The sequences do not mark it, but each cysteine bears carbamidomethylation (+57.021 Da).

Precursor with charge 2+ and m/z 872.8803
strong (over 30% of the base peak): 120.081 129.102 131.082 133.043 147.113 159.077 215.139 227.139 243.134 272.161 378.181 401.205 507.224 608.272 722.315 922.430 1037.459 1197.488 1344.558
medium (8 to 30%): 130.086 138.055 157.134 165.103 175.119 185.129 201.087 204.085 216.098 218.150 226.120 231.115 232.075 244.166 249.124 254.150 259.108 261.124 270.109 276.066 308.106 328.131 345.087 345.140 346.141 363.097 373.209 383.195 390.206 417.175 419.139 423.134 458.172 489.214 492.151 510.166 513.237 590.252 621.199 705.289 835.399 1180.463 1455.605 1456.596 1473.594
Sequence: SAIEFCDSINTECAK
P(correct): 0.99
Also possible: none found
Modifications: only the fixed ones
Formula: C71H113N19O28S2
Calculated mass: 1743.7444 Da
Matched intensity: 81%
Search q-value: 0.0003
Source protein: UDP-N-acetylmuramoyl-tripeptide--D-alanyl-D-alanine ligase (murF, Q73NF3)
Position in protein: 360-374
Species: Treponema denticola
Measured neutral mass: 1743.746 Da
Ion assignments: 147.113: y1 | 218.150: y2 | 378.181: y3 | 507.224: y4 | 608.272: y5 | 722.315: y6 | 835.399: y7 | 922.430: y8 | 1037.459: y9 | 1197.488: y10 | 1344.558: y11 | 1473.594: y12 | 159.077: b2 | 272.161: b3 | 401.205: b4 | 129.102: y1-H2O | 130.086: y1-NH3 | 489.214: y4-H2O | 705.289: y6-NH3 | 1180.463: y10-NH3 | 254.150: b3-H2O | 383.195: b4-H2O | 131.082: a2 | 244.166: a3 | 373.209: a4 | 157.134: int. AI-CO | 185.129: int. AI | 215.139: int. IE-CO | 216.098: int. NT | 232.075: int. CA | 243.134: int. IE | 276.066: int. CD | 308.106: int. FC | 345.087: int. CDS-H2O | 345.140: int. NTE | 363.097: int. CDS | 390.206: int. IEF | 423.134: int. FCD | 510.166: int. FCDS | 120.081: immonium F | 133.043: immonium C(cam)

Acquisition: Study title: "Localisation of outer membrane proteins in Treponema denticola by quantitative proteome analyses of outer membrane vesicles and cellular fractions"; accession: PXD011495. The sample originates from Treponema denticola ATCC 35405. Label-free proteomics of Treponema denticola outer membrane vesicles and cellular fractions to localise outer membrane proteins and lipoproteins. Whole cell samples are compared with other fractions across replicates. Sample conditions: strain: ATCC 35405. Enzymatic digestion was performed using trypsin. Instrument and fragmentation method: Q Exactive, HCD.